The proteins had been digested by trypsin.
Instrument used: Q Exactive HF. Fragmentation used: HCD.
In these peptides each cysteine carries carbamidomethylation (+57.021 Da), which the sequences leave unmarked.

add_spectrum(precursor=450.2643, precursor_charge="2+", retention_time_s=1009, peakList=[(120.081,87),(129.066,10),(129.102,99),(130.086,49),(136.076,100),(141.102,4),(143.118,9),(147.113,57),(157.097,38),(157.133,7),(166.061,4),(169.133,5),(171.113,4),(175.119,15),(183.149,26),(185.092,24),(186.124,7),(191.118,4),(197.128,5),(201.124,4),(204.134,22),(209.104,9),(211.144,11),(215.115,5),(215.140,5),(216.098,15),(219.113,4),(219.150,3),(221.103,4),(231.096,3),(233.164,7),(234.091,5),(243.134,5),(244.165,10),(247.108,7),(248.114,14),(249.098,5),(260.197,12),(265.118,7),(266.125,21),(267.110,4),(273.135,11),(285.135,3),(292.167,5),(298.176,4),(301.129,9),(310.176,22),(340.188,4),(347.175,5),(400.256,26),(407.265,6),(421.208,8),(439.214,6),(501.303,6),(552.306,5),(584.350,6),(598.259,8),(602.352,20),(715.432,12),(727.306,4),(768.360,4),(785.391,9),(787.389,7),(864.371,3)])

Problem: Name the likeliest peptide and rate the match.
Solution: SPITTPVGK 99%

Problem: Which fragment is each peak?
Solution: y_1-H2O 129.102, y_1-NH3 130.086, y_1 147.113, a_2 157.097, b_2 185.092, y_2-H2O 186.124, y_2 204.134, b_3 298.176, y_4 400.256, y_5 501.303, y_6 602.352, y_7 715.432

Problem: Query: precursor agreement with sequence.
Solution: Referenced to the computed m/z of 450.2635, the error is +1.8 ppm.

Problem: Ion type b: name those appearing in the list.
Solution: b2 and b3.